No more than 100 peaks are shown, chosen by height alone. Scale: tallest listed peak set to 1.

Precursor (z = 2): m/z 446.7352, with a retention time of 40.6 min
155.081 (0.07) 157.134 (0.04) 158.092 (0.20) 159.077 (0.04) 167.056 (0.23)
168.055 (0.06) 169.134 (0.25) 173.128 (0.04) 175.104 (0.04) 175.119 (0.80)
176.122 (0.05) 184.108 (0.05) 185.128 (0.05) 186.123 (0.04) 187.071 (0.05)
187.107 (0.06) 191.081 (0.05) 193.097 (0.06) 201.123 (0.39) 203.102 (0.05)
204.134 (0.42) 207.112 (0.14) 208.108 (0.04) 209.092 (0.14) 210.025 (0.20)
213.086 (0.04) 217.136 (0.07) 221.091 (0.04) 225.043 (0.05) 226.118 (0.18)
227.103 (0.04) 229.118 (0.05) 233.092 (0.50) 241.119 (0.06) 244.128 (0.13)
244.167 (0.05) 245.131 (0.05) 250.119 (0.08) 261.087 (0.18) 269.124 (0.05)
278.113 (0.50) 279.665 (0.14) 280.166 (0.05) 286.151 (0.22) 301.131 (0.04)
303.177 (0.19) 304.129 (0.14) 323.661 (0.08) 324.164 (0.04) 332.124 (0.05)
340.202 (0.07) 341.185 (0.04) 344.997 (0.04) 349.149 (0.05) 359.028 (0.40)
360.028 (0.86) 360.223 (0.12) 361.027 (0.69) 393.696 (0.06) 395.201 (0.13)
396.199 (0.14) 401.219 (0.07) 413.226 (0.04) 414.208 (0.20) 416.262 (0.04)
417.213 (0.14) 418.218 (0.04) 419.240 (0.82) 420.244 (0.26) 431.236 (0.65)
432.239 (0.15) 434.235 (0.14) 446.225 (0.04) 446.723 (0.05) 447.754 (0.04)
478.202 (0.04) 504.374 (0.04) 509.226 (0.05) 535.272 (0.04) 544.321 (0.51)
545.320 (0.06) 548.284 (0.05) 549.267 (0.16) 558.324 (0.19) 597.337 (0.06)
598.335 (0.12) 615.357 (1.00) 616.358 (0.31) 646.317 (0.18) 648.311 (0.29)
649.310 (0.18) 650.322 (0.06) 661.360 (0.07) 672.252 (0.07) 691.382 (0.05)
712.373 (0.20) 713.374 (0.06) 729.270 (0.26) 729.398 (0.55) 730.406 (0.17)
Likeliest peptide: YNALQQR
Assignment confidence: 0.99
Cleavages seen: 6 of 6
Organism: Ruegeria pomeroyi
Residues whose order the peaks leave open: none
Ions assigned: 175.119 = y1, 303.177 = y2, 431.236 = y3, 544.321 = y4, 615.357 = y5, 729.398 = y6, 278.113 = b2, 349.149 = b3, 158.092 = y1-NH3, 286.151 = y2-NH3, 413.226 = y3-H2O, 414.208 = y3-NH3, 598.335 = y5-NH3, 712.373 = y6-NH3, 261.087 = b2-NH3, 332.124 = b3-NH3, 250.119 = a2, 176.122 = y1 isotope, 432.239 = y3 isotope, 545.320 = y4 isotope, 616.358 = y5 isotope, 713.374 = y6-NH3 isotope, 730.406 = y6 isotope

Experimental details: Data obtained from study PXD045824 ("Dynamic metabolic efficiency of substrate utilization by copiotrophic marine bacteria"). Species in the dataset: Alteromonas macleodii and Ruegeria pomeroyi DSS-3. The peptides result from digestion with trypsin. The peptides were measured on Orbitrap Fusion.